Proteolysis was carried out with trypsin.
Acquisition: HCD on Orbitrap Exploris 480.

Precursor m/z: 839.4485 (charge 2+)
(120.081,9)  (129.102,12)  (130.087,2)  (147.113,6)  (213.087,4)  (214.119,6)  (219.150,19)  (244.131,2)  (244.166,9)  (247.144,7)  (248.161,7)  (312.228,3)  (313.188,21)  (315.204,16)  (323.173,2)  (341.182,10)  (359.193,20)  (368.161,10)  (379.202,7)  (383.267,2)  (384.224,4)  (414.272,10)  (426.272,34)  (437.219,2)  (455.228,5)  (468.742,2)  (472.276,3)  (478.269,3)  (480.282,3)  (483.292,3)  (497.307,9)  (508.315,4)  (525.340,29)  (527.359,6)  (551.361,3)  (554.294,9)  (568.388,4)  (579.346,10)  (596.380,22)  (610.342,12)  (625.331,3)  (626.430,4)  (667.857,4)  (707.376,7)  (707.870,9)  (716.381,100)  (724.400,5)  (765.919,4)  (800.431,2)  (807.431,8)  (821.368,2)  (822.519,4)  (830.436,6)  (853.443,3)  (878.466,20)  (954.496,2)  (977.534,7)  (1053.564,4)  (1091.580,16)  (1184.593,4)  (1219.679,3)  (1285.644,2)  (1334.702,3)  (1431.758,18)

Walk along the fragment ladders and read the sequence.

A precursor at m/z 839.4485 with charge 2+ means a neutral mass of 1676.882 Da.

y series, read from the C-terminus, beginning at water plus a proton (19.018):
y1 147.113: +128.095 = K
y2 248.161: +101.048 = T
y3 379.202: +131.041 = M
y4 478.269: +99.067 = V
y? 807.431: +329.162 = an open gap
y? 878.466: +71.035 = A
y? 977.534: +99.068 = V
y? 1091.580: +114.046 = N
y? 1219.679: +128.099 = K
y? 1334.702: +115.023 = D
y? 1431.758: +97.056 = P
Intact peptide (MH+) less the final y ion: 246.13 = possibly F + V (order not shown)

The b series goes from the N-terminus, and its starting value is a proton (1.007):
b2 247.144: +246.137 = possibly F + V (order not shown)
b? 800.431: +553.287 = an open gap

Result: <246.137>PDKNVA<329.162>VMTK, incomplete where a mass is shown.

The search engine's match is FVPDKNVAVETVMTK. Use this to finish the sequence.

The gap of 246.137 is FV, calculated 246.137.
The gap of 329.162 is VET, calculated 329.159.
Its calculated mass is 1676.881 Da, and the precursor gives 1676.882.

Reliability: very high
Identified fragments: 716.381 y13++, 878.466 y8, 219.150 a2, 1431.758 y13, 1091.580 y10, 129.102 y1-H2O, 610.342 y11++, 341.182 internal PDK, 120.081 F immonium, 554.294 internal PDKNV, 707.870 y13-NH3++, 807.431 y7, 977.534 y9, 707.376 y13-H2O++, 248.161 y2, 247.144 b2, 379.202 y3, 214.119 internal NV, 147.113 y1, 830.436 p-H2O++, 455.228 internal PDKN, 213.087 internal PD, 667.857 y12++, 384.224 internal NVAV, 765.919 y14++, 1219.679 y11, 625.331 internal PDKNVA, 1334.702 y12, 478.269 y4, 244.131 internal DK, 130.087 y1-NH3, 800.431 b7